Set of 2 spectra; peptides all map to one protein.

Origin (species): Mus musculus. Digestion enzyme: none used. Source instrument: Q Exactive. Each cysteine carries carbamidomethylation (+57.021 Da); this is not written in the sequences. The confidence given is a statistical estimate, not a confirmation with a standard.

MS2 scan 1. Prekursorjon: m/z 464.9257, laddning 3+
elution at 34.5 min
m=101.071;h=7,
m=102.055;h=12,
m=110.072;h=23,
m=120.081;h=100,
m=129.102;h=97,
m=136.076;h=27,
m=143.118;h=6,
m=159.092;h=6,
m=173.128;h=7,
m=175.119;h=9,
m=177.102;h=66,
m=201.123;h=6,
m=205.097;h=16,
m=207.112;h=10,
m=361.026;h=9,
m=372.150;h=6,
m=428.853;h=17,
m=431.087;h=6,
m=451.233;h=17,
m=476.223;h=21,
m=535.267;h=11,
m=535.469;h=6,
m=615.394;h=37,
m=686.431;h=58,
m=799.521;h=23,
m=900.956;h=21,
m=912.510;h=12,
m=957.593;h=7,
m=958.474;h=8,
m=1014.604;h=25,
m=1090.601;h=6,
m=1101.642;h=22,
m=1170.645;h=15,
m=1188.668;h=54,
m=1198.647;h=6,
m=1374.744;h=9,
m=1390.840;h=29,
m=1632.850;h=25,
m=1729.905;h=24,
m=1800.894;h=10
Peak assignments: 615.394: y6, 686.431: y7, 799.521: y8, 957.593: y10, 1014.604: y11, 1101.642: y12, 1188.668: y13, 205.097: b2, 1170.645: y13-H2O, 177.102: a2, 120.081: F immonium
Candidate peptides:
* GFSSGSAIAGGVKRV	99%

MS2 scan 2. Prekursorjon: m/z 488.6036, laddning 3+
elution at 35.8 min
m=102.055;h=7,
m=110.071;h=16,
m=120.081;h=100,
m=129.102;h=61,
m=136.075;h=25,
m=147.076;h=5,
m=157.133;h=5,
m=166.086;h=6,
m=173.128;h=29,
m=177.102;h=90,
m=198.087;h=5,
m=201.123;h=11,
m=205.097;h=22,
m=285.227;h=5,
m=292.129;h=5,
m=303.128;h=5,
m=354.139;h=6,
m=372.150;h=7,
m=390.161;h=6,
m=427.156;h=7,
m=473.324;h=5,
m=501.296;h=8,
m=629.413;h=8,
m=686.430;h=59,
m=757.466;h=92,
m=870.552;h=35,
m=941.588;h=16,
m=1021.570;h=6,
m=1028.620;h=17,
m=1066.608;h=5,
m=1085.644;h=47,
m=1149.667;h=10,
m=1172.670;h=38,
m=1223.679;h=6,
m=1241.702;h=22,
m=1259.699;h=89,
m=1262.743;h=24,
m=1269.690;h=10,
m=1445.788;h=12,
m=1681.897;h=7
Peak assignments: 473.324: y4, 629.413: y6, 686.430: y7, 757.466: y8, 870.552: y9, 941.588: y10, 1028.620: y11, 1085.644: y12, 1172.670: y13, 1259.699: y14, 205.097: b2, 292.129: b3, 1241.702: y14-H2O, 177.102: a2, 303.128: internal SGSA, 120.081: F immonium
Candidate peptides:
* GFSSGSAIAGGVKRVA	99%

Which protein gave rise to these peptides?
Keratin, type II cytoskeletal 4 (Krt4, P07744).

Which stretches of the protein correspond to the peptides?
GFSSGSAIAGGVKRV (14-28), GFSSGSAIAGGVKRVA (14-29).

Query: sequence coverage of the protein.
3% coverage, from 16 of 525 residues.